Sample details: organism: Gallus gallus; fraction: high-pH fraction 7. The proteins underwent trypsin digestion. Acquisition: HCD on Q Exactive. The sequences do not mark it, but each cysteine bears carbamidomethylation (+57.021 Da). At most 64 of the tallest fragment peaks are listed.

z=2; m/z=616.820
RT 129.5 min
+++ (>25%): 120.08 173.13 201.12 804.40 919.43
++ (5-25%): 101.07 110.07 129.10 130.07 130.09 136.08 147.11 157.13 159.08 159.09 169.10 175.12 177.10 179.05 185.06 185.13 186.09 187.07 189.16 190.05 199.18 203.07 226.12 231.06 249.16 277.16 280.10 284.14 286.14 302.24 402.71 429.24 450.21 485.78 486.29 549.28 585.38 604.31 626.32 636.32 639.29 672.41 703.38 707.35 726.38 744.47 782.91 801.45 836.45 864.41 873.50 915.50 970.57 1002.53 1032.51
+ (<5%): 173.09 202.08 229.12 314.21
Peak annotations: 175.12 y(1)+ +R; 450.21 y(4)+ +MSG; 549.28 y(5)+ +V; 636.32 y(6)+ +S; 707.35 y(7)+ +A; 804.40 y(8)+ +P; 402.71 y(8)++; 919.43 y(9)+ +D; 1032.51 y(10)+ +L; 201.12 b(2)+ +SL; 314.21 b(3)+ +L; 429.24 b(4)+ +D; 173.13 a(2)+; 159.08 AS internal; 169.10 PA internal; 229.12 LD internal
Likeliest peptide: SLLDPASVMSGR
ID confidence: 99%
PTMs: none | Molecular formula: C51H89N15O18S | Cleavages seen: 8 of 11 | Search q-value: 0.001 | Precursor neutral mass: 1231.625 Da